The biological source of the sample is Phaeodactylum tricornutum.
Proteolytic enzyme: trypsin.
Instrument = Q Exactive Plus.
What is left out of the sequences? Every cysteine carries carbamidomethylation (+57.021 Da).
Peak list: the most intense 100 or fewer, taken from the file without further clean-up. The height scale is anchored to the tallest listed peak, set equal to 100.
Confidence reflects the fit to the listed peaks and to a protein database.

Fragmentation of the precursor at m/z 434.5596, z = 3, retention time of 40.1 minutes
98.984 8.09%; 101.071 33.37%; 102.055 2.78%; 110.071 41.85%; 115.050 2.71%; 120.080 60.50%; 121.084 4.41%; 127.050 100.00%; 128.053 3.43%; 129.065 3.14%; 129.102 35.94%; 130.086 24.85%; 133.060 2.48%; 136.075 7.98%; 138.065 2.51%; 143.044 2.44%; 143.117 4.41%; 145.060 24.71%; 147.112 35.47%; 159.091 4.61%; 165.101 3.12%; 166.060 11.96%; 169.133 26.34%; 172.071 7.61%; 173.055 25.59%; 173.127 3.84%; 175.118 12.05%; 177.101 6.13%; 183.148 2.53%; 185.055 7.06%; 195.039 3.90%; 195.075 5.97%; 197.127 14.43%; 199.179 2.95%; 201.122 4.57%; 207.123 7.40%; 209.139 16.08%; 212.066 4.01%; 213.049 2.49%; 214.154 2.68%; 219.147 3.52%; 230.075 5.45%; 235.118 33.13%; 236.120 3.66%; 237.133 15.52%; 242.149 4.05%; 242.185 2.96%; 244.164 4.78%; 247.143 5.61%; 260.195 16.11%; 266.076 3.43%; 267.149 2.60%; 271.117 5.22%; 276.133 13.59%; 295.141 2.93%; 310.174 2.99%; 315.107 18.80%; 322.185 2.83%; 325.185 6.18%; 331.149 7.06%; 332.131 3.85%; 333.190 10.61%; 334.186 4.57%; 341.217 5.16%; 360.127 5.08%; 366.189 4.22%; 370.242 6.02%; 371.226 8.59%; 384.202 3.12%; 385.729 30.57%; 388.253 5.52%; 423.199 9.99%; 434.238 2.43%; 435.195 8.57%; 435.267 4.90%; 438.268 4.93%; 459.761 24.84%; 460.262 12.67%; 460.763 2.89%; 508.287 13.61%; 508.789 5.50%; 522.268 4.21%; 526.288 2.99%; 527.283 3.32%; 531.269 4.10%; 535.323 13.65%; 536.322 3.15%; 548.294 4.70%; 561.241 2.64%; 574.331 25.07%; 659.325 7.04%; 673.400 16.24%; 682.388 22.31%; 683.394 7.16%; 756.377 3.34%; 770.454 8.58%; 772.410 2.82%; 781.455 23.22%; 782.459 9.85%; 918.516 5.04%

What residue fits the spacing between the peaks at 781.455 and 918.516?
They sit 137.061 apart, and that matches histidine (H) (residue mass 137.059).

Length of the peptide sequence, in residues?
11 residues long.

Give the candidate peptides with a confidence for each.
1. GDNPHVFFQIK - confident, 99%

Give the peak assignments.
y1: 147.112
y2: 260.195
y3: 388.253
y4: 535.323
y5: 682.388
y6: 781.455
y7: 918.516
y7++: 459.761
y8++: 508.287
b2: 173.055
y1-H2O: 129.102
y1-NH3: 130.086
y2-H2O: 242.185
y3-H2O: 370.242
y3-NH3: 371.226
a2: 145.060
int. PHV: 334.186
int. HVF: 384.202
int. FFQ: 423.199
int. VFFQ: 522.268
int. HVFF: 531.269
int. PHVFFQ: 756.377
imm. Q: 101.071
imm. H: 110.071
imm. F: 120.080
imm. F 13C: 121.084
y7++ 13C: 460.262
y7++ 13C2: 460.763
y8++ 13C: 508.789
y4 13C: 536.322
y5 13C: 683.394
y6 13C: 782.459

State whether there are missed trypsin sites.
None.

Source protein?
peptidylprolyl isomerase (PTTT1_LOCUS36602, A0A8J9X4R7), residues 312 to 322.

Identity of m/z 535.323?
m/z 535.323 = y4; the last 4 residues (FQIK), charge 1+.

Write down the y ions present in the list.
y1, y2, y3, y4, y5, y6, y7 and y8.